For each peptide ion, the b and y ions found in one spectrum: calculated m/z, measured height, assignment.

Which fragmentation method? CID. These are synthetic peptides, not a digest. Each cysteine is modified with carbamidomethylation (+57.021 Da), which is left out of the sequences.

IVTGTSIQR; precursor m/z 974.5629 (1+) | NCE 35
303.178	18	y2
314.207	14	b3
371.229	18	b4
416.262	41	y3
472.277	30	b5
503.294	51	y4
559.309	40	b6
604.341	16	y5
661.363	100	y6
672.393	34	b7
762.410	57	y7
800.451	30	b8
861.479	23	y8

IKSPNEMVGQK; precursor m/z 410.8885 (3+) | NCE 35
138.089	1	y2²⁺
147.113	9	y1
165.113	1	b3²⁺
166.600	1	y3²⁺
216.134	7	y4²⁺
242.186	15	b2
270.661	10	b5²⁺
275.171	4	y2
281.655	8	y5²⁺
329.218	3	b3
332.193	66	y3
335.182	24	b6²⁺
346.176	6	y6²⁺
400.702	42	b7²⁺
403.197	4	y7²⁺
426.271	2	b4
431.261	91	y4
450.236	16	b8²⁺
451.724	5	y8²⁺
495.240	100	y9²⁺
540.314	6	b5
542.776	6	b10²⁺
559.287	76	y10²⁺
562.302	38	y5
669.357	13	b6
691.344	11	y6
800.397	8	b7
805.387	1	y7
899.466	1	b8
902.440	1	y8
956.487	1	b9
989.472	1	y9

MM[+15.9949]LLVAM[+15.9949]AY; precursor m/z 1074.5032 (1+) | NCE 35
392.167	4	b3
400.154	1	y3
471.191	2	y4
505.251	5	b4
570.259	5	y5
604.320	12	b5
675.357	12	b6
683.343	4	y6
796.427	6	y7
822.392	23	b7
893.429	100	b8
943.463	1	y8

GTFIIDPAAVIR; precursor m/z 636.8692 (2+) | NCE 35
288.203	32	y2
306.145	10	b3
313.703	1	y6²⁺
371.216	1	y7²⁺
387.271	7	y3
419.229	38	b4
458.309	2	y4
484.300	4	y9²⁺
529.346	2	y5
532.313	46	b5
557.835	19	y10²⁺
608.358	6	y11²⁺
626.398	35	y6
647.340	10	b6
741.425	100	y7
744.393	1	b7
815.430	2	b8
854.509	96	y8
886.467	5	b9
967.594	17	y9
985.535	14	b10
1098.619	3	b11
1114.662	1	y10

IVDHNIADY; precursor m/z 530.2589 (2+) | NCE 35
182.081	31	y1
213.160	4	b2
233.126	2	b4²⁺
290.148	1	b5²⁺
297.108	62	y2
328.187	1	b3
346.690	1	b6²⁺
368.145	15	y3
382.208	2	b7²⁺
424.183	1	y7²⁺
439.722	47	b8²⁺
465.246	2	b4
473.717	1	y8²⁺
481.229	1	y4
579.289	3	b5
595.272	1	y5
692.373	35	b6
732.331	1	y6
763.410	100	b7
847.358	10	y7
878.437	75	b8
946.427	1	y8

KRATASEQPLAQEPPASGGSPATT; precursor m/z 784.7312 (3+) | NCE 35
221.113	1	y2
285.203	1	b2
356.240	1	b3
372.704	1	b7²⁺
389.203	8	y4
436.733	5	b8²⁺
457.288	1	b4
476.235	1	y5
485.259	1	b9²⁺
528.325	1	b5
533.257	1	y6
541.801	7	b10²⁺
577.320	8	b11²⁺
590.278	2	y7
615.357	1	b6
641.349	17	b12²⁺
677.310	2	y8
705.870	34	b13²⁺
744.400	3	b7
754.397	3	b14²⁺
802.923	1	b15²⁺
838.442	8	b16²⁺
845.400	1	y10
872.458	2	b8
881.958	6	b17²⁺
910.469	2	b18²⁺
938.979	3	b19²⁺
942.453	13	y11
969.511	1	b9
982.495	100	b20²⁺
1031.022	1	b21²⁺
1066.540	61	b22²⁺
1071.495	4	y12
1082.595	1	b10
1112.546	1	y23²⁺
1117.064	25	b23²⁺
1153.632	1	b11
1199.554	2	y13
1270.591	3	y14
1281.691	1	b12
1383.675	1	y15
1410.734	2	b13
1480.728	2	y16
1608.786	1	y17